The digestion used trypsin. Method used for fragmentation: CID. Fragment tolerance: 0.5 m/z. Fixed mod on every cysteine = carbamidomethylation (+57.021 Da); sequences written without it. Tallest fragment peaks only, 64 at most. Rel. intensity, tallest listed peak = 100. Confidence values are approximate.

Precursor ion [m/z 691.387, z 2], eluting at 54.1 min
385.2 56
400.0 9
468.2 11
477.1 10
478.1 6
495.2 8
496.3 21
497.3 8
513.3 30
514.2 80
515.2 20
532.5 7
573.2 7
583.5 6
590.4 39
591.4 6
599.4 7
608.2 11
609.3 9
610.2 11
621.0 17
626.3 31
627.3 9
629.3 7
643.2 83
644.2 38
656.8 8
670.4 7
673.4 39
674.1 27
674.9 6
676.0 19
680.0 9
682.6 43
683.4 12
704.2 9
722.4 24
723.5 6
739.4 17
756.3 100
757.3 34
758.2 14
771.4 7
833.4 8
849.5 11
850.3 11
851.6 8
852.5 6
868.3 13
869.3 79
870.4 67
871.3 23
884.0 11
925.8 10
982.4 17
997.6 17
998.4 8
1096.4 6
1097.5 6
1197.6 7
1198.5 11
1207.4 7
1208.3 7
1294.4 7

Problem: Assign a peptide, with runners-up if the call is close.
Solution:
1. PSTNLLLEEPIR (99%)

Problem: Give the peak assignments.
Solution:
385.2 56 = y3
400.0 9 = b4
468.2 11 = n/a
477.1 10 = n/a
478.1 6 = n/a
495.2 8 = b5-H2O
496.3 21 = b5-NH3 or y4-H2O
497.3 8 = n/a
513.3 30 = b5
514.2 80 = y4
515.2 20 = y4 M+1
532.5 7 = n/a
573.2 7 = n/a
583.5 6 = n/a
590.4 39 = n/a
591.4 6 = n/a
599.4 7 = y10++
608.2 11 = b6-H2O
609.3 9 = n/a
610.2 11 = n/a
621.0 17 = n/a
626.3 31 = b6
627.3 9 = b6 M+1
629.3 7 = n/a
643.2 83 = y5
644.2 38 = y5 M+1
656.8 8 = n/a
670.4 7 = n/a
673.4 39 = n/a
674.1 27 = n/a
674.9 6 = n/a
676.0 19 = n/a
680.0 9 = n/a
682.6 43 = precursor-H2O++
683.4 12 = n/a
704.2 9 = n/a
722.4 24 = b7-NH3
723.5 6 = b7-NH3 M+1
739.4 17 = b7
756.3 100 = y6
757.3 34 = y6 M+1
758.2 14 = n/a
771.4 7 = n/a
833.4 8 = n/a
849.5 11 = n/a
850.3 11 = n/a
851.6 8 = n/a
852.5 6 = n/a
868.3 13 = b8
869.3 79 = y7
870.4 67 = n/a
871.3 23 = n/a
884.0 11 = n/a
925.8 10 = n/a
982.4 17 = y8
997.6 17 = b9
998.4 8 = n/a
1096.4 6 = y9
1097.5 6 = n/a
1197.6 7 = y10
1198.5 11 = n/a
1207.4 7 = b11
1208.3 7 = b11 M+1
1294.4 7 = n/a

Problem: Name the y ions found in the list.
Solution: y3, y4, y5, y6, y7, y8, y9 and y10.

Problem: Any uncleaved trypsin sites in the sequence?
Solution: No, none.